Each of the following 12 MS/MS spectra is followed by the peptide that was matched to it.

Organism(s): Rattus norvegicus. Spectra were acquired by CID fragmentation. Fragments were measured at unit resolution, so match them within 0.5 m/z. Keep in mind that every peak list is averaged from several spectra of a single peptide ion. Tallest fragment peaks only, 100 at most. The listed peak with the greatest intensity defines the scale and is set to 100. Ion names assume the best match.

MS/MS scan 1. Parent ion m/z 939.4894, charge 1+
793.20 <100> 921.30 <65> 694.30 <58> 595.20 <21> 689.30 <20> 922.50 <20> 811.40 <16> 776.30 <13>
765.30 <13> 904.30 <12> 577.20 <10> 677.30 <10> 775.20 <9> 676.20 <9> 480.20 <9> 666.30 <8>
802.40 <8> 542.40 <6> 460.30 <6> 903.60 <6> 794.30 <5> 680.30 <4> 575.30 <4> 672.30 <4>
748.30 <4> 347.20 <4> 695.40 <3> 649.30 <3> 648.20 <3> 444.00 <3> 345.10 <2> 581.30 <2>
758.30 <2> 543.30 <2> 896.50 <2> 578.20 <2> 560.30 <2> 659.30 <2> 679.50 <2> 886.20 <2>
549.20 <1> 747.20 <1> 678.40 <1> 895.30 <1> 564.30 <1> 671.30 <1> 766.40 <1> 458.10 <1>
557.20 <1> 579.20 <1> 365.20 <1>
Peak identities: y4 460.30, b4 480.20, y5 575.30, b5-H2O 577.20, b5-H2O isotope 578.20, b5 595.20, a6 666.30, b6-H2O 676.20, y6 689.30, b6 694.30, b6 isotope 695.40, a7 765.30, b7 793.20, b7 isotope 794.30, y7 802.40
Matches:
#1 HLNDDVVK (99%)

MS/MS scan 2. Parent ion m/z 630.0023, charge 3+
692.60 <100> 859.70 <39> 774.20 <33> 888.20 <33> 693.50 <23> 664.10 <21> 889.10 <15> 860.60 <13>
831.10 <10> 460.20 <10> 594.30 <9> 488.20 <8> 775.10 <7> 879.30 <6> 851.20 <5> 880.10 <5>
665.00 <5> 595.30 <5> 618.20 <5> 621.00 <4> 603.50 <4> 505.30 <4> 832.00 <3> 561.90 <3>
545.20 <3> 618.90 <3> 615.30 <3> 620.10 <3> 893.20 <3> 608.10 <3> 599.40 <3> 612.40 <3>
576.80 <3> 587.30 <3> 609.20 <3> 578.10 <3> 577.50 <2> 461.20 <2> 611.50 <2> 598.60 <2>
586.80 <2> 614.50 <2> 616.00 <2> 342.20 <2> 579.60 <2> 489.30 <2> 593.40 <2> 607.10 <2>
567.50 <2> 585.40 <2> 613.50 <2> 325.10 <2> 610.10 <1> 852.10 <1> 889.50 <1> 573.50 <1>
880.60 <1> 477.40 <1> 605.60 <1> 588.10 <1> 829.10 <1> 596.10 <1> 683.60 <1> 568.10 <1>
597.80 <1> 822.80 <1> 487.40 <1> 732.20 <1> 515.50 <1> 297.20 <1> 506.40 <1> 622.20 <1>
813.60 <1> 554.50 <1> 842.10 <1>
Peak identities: b5 505.30, b5 isotope 506.40, y5 603.50, y12++ 664.10, y13++ 692.60, y14++ 774.20, y15++ 831.10, y7 or y16++ 859.70, y17++ 888.20
Matches:
#1 LGGNYGPTVAVQQEAQKK (90%)

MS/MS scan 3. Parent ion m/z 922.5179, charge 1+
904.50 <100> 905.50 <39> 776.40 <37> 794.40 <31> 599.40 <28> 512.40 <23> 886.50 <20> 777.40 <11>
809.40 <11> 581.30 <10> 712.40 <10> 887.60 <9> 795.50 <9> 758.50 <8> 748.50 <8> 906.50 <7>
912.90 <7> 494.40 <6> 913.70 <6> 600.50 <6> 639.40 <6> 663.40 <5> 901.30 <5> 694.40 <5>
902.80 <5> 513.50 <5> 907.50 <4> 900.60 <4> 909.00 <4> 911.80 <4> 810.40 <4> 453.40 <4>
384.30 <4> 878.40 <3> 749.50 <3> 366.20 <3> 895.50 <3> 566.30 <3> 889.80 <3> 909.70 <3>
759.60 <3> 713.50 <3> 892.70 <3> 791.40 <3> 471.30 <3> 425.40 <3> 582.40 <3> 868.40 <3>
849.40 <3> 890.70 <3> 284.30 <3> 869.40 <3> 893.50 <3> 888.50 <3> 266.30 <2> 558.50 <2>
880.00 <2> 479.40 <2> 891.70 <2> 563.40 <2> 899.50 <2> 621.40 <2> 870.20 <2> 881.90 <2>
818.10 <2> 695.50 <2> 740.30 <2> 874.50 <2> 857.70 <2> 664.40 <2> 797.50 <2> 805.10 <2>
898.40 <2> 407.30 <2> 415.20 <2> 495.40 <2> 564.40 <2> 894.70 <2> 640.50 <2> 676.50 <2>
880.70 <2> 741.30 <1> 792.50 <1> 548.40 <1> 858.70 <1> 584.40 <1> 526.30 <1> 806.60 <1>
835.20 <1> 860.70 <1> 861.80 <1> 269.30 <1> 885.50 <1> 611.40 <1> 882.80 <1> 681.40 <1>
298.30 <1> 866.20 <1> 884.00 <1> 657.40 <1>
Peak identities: y4 512.40, y4 isotope 513.50, y5-H2O 581.30, y5-H2O isotope 582.40, y5 599.40, y5 isotope 600.50, y6 712.40, y6 isotope 713.50, b7-H2O 758.50, b7-H2O isotope 759.60, b7 776.40, b7 isotope 777.40, y7 809.40, y7 isotope 810.40, p-H2O 904.50
Matches:
#1 IPLSPMHK (99%)

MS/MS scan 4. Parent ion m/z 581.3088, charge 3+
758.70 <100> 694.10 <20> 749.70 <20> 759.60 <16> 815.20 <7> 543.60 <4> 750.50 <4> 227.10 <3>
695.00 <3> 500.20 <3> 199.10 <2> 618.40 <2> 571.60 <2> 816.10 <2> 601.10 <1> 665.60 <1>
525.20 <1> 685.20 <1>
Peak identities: a2 199.10, y12++ 694.10, b13++ or y13-H2O++ 749.70, y13++ 758.70, y14++ 815.20
Matches:
#1 LLEGEDAHLTQYKPK (99%)

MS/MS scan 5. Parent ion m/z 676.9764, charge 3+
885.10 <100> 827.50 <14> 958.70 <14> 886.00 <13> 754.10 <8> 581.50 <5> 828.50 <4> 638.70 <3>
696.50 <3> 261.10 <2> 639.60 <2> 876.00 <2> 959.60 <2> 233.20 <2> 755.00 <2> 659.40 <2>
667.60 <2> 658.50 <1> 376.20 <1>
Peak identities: a2 233.20, b2 261.10, b3 376.20, y10++ 581.50, y11++ 638.70, y12++ 696.50, y13++ 754.10, y14++ 827.50, y15++ 885.10, y16++ 958.70
Matches:
#1 IFDFDDDGTLDREDLSR (90%)

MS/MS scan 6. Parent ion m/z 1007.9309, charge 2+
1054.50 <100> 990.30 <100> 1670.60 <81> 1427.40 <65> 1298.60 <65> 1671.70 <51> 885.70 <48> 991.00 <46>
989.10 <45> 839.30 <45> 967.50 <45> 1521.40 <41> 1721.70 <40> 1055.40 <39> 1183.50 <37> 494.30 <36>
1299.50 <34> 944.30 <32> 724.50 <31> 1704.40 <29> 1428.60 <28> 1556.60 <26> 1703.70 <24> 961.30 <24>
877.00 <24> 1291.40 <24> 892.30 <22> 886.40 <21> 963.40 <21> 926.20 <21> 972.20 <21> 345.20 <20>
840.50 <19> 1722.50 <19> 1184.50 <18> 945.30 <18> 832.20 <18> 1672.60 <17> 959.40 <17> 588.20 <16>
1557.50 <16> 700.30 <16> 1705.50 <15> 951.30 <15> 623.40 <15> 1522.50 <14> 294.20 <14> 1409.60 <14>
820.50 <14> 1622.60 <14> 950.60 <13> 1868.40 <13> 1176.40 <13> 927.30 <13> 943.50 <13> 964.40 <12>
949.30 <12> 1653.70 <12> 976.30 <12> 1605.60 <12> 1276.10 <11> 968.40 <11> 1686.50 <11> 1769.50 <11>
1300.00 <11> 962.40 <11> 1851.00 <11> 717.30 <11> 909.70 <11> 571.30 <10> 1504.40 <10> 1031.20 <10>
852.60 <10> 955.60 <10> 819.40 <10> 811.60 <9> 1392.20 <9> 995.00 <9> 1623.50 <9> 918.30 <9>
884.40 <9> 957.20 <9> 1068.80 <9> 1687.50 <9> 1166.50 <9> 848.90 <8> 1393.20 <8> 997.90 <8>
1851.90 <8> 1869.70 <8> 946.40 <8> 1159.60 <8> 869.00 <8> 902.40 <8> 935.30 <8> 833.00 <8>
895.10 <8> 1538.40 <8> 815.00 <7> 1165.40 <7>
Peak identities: y2 294.20, b3 345.20, y4 494.30, b5-NH3 571.30, b5 588.20, y5 623.40, b6-NH3 700.30, b6 717.30, y6 724.50, b7-NH3 815.00, b7 832.20, y7 839.30, y15++ 885.70, b8-NH3 944.30, b8-NH3 isotope 945.30, b8 961.30, b8 isotope 962.40, y8 967.50, y8 isotope 968.40, y9 1054.50, y9 isotope 1055.40, b10-NH3 1159.60, y10-H2O 1165.40, y10-NH3 1166.50, b10 1176.40, y10 1183.50, y10 isotope 1184.50, b11 1291.40, y11 1298.60, y11 isotope 1299.50, y12-H2O 1409.60, y12 1427.40, y12 isotope 1428.60, b13-NH3 1504.40, b13 1521.40, b13 isotope 1522.50, y13-H2O 1538.40, y13 1556.60, y13 isotope 1557.50, b14-NH3 1605.60, b14 1622.60, b14 isotope 1623.50, y14-NH3 1653.70, y14 1670.60, y14 isotope 1671.70, b15-H2O 1703.70, b15 1721.70, b15 isotope 1722.50, y15 1769.50
Matches:
#1 NMVNEEDESQDTETVFK (99%)

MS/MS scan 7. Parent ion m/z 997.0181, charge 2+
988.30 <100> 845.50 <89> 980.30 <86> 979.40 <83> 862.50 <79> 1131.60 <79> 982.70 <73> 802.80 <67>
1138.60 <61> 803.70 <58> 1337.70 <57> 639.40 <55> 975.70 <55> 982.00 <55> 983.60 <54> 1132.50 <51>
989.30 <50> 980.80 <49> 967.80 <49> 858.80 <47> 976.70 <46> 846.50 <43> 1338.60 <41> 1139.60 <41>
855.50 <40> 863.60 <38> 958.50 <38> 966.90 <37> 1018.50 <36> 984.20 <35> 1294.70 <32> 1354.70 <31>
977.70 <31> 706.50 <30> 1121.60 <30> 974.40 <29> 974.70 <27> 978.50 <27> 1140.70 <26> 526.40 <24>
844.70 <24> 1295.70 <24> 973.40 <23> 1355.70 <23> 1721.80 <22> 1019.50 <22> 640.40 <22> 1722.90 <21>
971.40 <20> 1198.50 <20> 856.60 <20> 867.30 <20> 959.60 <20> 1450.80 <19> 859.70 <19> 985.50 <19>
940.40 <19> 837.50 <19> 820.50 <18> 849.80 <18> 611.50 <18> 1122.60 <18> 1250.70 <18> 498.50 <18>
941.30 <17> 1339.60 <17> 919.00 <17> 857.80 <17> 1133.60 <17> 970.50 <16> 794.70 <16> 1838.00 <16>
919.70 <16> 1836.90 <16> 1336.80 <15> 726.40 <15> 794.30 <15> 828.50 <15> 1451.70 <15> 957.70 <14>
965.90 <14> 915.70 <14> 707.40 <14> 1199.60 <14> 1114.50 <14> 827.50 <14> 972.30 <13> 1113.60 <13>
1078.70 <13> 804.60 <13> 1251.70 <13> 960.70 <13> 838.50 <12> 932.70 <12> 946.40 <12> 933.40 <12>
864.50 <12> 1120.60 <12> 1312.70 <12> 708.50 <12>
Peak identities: b4 526.40, a5 611.50, b5 639.40, b5 isotope 640.40, b6 726.40, a7 827.50, b7-H2O 837.50, b7 855.50, b7 isotope 856.60, y7 862.50, y7 isotope 863.60, y8 975.70, p-H2O++ 988.30, b8 1018.50, b8 isotope 1019.50, b9-H2O 1113.60, b9-NH3 1114.50, y9-H2O 1120.60, y9-NH3 1121.60, y9-NH3 isotope 1122.60, b9 1131.60, b9 isotope 1132.50, y9 1138.60, y9 isotope 1139.60, y10-NH3 1250.70, y10-NH3 isotope 1251.70, y11 1354.70, y11 isotope 1355.70, y12-NH3 or a12 1450.80, b14 1721.80, b14 isotope 1722.90
Matches:
#1 LFQHISEYLPSYSRPR (99%)

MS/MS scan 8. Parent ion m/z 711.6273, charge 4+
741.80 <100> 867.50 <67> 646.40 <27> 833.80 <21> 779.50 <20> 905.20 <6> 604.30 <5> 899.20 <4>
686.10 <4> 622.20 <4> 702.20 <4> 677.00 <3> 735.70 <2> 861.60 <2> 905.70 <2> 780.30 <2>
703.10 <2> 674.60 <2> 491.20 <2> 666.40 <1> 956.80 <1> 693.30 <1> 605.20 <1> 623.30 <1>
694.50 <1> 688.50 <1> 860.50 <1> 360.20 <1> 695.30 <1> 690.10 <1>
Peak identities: b5-H2O 604.30, b5-H2O isotope 605.20, b5 622.20, b5 isotope 623.30, y12++ 702.20, y20+++ 741.80, y21+++ 779.50, y22+++ or b22+++ 833.80, y23+++ 867.50
Matches:
#1 MLTYLPGRPIAEVATSHQQLYEIGR (90%)

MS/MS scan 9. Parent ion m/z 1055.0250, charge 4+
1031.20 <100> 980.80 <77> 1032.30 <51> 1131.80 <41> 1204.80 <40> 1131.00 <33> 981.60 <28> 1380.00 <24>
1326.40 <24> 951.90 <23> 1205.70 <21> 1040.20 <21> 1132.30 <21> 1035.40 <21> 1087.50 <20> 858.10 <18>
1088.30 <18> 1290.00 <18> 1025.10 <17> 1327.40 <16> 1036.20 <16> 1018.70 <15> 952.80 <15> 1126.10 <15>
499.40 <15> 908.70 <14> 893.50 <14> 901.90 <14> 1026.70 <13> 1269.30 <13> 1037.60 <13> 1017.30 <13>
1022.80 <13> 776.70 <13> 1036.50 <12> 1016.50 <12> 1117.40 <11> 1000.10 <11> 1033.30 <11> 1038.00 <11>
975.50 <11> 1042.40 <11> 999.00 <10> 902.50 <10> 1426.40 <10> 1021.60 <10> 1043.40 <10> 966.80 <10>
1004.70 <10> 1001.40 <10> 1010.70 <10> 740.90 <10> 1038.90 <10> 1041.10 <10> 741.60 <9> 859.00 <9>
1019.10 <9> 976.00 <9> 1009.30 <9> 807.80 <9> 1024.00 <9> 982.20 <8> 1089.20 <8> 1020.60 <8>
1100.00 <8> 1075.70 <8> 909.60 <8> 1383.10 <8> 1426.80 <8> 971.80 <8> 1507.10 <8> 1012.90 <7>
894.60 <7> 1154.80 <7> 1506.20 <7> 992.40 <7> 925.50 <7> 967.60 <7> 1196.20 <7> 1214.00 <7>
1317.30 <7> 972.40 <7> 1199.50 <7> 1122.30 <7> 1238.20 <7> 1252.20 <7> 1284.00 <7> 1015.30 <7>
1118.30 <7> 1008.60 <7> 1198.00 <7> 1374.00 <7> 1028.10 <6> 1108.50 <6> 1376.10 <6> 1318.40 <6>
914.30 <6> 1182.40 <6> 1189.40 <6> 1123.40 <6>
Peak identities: y4 499.40, y15++ 858.10, y16++ 908.70, y18++ 980.80, y19++ 1031.20, b9 1035.40, y20++ 1087.50, y21++ 1131.00, y22++ 1204.80, b23++ 1252.20, y23++ 1269.30, y24++ 1326.40, y26++ 1426.40
Matches:
#1 M[+15.9949]FIIDKVDGDICSLNEFSITGSTYAPEGEVLKNDKPVR (90%)

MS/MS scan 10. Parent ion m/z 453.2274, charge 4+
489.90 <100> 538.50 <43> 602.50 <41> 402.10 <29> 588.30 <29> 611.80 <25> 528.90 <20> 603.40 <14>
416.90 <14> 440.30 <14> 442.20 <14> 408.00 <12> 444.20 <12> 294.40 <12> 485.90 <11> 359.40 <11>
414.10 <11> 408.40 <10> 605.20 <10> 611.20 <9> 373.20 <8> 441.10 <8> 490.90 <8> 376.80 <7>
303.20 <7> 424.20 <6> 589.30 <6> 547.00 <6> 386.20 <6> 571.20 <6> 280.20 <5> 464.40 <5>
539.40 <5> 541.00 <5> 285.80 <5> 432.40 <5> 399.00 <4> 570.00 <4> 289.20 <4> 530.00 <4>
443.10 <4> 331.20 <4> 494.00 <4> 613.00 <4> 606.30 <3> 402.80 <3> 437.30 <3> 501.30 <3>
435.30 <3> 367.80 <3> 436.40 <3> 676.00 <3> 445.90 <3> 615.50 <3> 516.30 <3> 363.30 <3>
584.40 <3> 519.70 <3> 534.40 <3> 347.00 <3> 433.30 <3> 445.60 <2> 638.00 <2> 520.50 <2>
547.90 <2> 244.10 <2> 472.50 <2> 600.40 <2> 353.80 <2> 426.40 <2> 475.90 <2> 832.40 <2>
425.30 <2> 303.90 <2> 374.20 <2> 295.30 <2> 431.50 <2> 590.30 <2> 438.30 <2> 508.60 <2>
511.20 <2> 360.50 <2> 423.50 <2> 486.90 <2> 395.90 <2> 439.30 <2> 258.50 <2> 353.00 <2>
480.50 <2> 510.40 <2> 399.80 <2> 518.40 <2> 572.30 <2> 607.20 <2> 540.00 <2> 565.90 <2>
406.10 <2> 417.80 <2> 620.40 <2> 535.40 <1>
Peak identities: y2 244.10, y3 331.20, y7++ 416.90, b7++ 440.30, y4-H2O 442.20, y4-H2O isotope 443.10, b8++ 489.90, b9++ 538.50, y5 588.30, y5 isotope 589.30, b10++ 611.80
Matches:
#1 NHREQDVVPFQESPK (99%)

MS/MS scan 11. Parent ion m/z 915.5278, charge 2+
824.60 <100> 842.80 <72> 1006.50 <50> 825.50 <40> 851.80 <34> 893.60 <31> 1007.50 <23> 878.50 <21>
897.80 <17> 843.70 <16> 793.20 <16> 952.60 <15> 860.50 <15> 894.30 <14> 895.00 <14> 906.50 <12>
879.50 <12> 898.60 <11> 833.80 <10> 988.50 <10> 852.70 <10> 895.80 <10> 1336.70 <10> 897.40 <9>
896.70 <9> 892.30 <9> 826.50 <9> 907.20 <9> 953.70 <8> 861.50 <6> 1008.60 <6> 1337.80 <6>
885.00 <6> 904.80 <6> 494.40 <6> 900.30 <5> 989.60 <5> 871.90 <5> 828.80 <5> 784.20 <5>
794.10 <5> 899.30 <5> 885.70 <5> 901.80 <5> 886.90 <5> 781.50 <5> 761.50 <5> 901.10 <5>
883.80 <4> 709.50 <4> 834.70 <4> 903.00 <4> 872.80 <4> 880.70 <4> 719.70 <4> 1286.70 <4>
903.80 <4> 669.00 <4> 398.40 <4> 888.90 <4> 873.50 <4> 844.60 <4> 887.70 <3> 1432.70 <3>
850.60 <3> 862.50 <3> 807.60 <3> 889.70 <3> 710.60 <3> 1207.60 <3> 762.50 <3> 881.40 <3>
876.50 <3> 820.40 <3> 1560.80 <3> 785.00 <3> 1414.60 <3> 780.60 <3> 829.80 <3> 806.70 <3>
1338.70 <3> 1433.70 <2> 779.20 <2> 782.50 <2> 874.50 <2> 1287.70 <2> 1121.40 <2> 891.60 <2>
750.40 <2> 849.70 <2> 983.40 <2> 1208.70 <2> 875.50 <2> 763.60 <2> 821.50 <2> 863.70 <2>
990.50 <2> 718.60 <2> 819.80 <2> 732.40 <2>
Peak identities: b3 398.40, y4 494.40, b6 709.50, y7 781.50, y7 isotope 782.50, b14++ 793.20, b7-NH3 807.60, b7 824.60, b7 isotope 825.50, b15++ 842.80, y8-H2O 860.50, y8 878.50, y8 isotope 879.50, p-H2O++ 906.50, b8 952.60, b8 isotope 953.70, y9-H2O 988.50, y9 1006.50, y9 isotope 1007.50, b11 1207.60, b11 isotope 1208.70, b12 1336.70, b12 isotope 1337.80, y13 1432.70, y13 isotope 1433.70, y14 1560.80
Matches:
#1 IRKPTLDKPSAETFVK (99%)

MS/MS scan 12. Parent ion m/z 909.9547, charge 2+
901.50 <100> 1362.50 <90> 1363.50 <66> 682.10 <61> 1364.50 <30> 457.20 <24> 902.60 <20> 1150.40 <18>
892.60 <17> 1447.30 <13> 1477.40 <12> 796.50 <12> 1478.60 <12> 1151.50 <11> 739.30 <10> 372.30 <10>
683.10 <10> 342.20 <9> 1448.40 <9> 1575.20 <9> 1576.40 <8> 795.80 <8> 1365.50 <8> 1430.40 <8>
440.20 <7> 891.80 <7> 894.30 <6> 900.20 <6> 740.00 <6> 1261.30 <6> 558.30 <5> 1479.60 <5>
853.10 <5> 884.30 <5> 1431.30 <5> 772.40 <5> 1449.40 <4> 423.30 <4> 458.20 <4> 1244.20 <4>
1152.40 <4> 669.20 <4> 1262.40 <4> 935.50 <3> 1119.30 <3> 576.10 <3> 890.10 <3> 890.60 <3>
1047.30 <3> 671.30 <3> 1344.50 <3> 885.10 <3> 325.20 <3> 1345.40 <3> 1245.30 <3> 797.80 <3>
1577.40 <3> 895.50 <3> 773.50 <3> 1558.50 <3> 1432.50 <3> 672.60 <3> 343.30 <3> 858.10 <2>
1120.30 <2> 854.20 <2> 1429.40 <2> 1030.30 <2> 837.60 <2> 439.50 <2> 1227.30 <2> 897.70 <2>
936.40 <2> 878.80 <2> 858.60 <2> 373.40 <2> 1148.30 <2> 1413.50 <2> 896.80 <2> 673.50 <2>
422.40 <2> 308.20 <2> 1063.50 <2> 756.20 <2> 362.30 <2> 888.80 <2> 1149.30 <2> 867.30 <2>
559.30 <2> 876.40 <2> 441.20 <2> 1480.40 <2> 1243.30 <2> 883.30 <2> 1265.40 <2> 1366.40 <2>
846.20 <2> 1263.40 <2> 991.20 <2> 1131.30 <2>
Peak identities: b3 342.20, y3 372.30, y3 isotope 373.40, b4 457.20, b4 isotope 458.20, y4 558.30, y4 isotope 559.30, b6 669.20, y5 671.30, y11++ 682.10, y12++ or b7-NH3 739.30, y6 772.40, y6 isotope 773.50, y13++ 795.80, b8 884.30, y7 935.50, y7 isotope 936.40, b9-NH3 1030.30, b9 1047.30, b10 1148.30, y9 1150.40, y9 isotope 1151.50, b11 1261.30, b11 isotope 1262.40, y11-H2O 1344.50, y11 1362.50, y11 isotope 1363.50, b12-H2O 1429.40, b12-NH3 1430.40, b12-NH3 isotope 1431.30, b12 1447.30, b12 isotope 1448.40, y12 1477.40, y12 isotope 1478.60, b13-NH3 1558.50
Matches:
#1 NNLDPDSQYTLWKPK (99%)